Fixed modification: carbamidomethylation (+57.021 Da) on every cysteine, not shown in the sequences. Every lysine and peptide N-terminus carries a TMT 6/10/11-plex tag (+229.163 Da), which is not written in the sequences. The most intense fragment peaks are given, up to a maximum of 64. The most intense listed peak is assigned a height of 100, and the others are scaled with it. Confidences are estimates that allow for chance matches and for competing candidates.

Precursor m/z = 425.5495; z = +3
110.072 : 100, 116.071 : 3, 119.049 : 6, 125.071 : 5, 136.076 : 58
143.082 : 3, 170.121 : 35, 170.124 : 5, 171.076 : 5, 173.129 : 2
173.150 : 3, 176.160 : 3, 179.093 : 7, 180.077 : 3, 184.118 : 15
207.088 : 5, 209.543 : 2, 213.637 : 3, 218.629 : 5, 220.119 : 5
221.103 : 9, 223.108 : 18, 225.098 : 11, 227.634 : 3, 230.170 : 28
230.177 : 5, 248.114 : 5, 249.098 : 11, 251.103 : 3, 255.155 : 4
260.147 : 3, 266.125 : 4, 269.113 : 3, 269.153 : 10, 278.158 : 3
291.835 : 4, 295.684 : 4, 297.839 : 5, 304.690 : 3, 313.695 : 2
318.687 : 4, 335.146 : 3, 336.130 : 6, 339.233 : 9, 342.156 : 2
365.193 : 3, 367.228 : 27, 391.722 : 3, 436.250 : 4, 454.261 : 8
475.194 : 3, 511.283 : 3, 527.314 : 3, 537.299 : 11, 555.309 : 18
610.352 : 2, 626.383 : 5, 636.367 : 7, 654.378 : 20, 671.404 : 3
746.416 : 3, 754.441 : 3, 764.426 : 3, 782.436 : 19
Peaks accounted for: 269.113 y2 +YS | 367.228 b1 +H | 184.118 b1^2 | 454.261 b2 +S | 227.634 b2^2 | 555.309 b3 +T | 278.158 b3^2 | 654.378 b4 +V | 782.436 b5 +Q | 391.722 b5^2 | 251.103 y2-18 | 475.194 y4-18 | 436.250 b2-18 | 218.629 b2-18^2 | 537.299 b3-18 | 269.153 b3-18^2 | 636.367 b4-18 | 318.687 b4-18^2 | 764.426 b5-18 | 339.233 a1 | 527.314 a3 | 626.383 a4 | 754.441 a5 | 207.088 HS-18 internal | 225.098 HS internal | 266.125 QH internal | 365.193 VQH internal | 110.072 imm H | 136.076 imm Y | 230.170 whole tag
Putative peptide: HSTVQHSYS, confident, 99%
Modified residues: only the fixed ones; Chemical formula: C52[13C]4H84N15[15N]O18; Mass error: +1.0 ppm; Protein: Desmoglein-2 (DSG2, Q14126); Position in protein: 1110-1118; Neutral mass: 1273.627 Da; Residues the ladder does not order: H6-S7, Y8-S9

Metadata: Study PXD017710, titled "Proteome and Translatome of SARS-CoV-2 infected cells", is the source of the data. In terms of species, the sample is from Homo sapiens. The sample: run type: fraction series; material: cells; fraction: 7. Protease for the digest: trypsin. Instrument: Q Exactive HF; fragmentation: HCD.